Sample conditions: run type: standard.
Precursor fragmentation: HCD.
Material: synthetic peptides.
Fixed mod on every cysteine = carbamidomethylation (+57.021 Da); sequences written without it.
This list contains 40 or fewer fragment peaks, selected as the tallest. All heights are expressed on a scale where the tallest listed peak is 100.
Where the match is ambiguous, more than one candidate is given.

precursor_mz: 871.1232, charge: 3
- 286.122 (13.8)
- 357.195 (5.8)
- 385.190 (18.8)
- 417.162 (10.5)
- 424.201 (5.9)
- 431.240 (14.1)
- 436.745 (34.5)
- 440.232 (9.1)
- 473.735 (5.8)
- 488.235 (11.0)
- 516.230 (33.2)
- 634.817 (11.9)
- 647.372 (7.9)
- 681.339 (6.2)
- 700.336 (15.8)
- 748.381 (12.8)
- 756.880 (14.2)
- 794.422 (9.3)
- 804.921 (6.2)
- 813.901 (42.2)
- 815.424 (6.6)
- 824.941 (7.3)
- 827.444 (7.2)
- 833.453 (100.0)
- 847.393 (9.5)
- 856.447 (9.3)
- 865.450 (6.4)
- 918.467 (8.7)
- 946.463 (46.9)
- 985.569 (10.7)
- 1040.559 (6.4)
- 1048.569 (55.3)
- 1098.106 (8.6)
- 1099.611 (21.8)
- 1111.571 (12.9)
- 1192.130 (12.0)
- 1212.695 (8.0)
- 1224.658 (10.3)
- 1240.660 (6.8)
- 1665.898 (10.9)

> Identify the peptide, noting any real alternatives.
MPGMVPPHVPPQMLNIPQTSLQAK
Match confidence: 0.99
Alternative assignments: nothing close

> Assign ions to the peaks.
286.122 -> b(3), 385.190 -> internal-PGMV, 417.162 -> b(4), 424.201 -> b(8)^2+, 431.240 -> internal-VPPH, 436.745 -> y(8)^2+, 473.735 -> b(9)^2+, 488.235 -> a(5), 516.230 -> b(5), 634.817 -> b(12)^2+, 647.372 -> y(6), 681.339 -> internal-PPQMLN, 700.336 -> b(13)^2+, 756.880 -> b(14)^2+, 813.901 -> b(15)^2+, 824.941 -> y(15)-17^2+, 827.444 -> y(23)^3+, 833.453 -> y(15)^2+, 847.393 -> b(8), 865.450 -> precursor-17^3+, 918.467 -> a(9), 946.463 -> b(9), 985.569 -> y(9), 1048.569 -> y(19)^2+, 1098.106 -> y(20)^2+, 1099.611 -> y(10), 1192.130 -> y(22)^2+, 1212.695 -> y(11), 1240.660 -> y(23)^2+, 1665.898 -> y(15)